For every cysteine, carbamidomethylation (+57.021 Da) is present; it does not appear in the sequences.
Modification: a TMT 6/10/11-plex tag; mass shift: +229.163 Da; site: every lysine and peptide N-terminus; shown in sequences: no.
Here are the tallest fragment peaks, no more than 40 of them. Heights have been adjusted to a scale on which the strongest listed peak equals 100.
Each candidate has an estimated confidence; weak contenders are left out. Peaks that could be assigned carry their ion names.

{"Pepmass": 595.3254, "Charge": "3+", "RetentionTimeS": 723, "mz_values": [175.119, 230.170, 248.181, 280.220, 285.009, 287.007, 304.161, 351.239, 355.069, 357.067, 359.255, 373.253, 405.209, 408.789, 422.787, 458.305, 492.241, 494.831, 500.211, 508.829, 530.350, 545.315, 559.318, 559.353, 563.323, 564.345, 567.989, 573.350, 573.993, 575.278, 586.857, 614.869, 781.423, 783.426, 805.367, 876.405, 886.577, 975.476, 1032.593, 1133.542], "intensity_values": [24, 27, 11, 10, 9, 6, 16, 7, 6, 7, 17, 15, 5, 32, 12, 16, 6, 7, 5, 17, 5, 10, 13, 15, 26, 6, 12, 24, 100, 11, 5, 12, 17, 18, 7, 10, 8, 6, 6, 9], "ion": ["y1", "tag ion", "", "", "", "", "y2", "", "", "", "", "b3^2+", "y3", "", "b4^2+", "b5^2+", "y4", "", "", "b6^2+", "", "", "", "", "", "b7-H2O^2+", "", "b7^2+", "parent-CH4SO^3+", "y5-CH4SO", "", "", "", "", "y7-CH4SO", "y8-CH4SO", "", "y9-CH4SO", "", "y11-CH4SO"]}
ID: KGTVATEM(+15.99)STER
Probability: 99%
Modifications: oxidation on M8; Formula: C68[13C]8H132N18[15N]2O26S; Monoisotopic mass: 1782.9551 Da; Mass error: -0.4 ppm; Cleavages seen: 9 of 11; From protein: Apolipoprotein B-100 (Apob, Q7TMA5); Residues: 183-194; Taxon: Rattus norvegicus; Precursor neutral mass: 1782.954 Da

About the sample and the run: The material is from Rattus norvegicus. Sample details: material: whole brain. The digesting enzyme was trypsin. These are HCD spectra acquired on Orbitrap Fusion.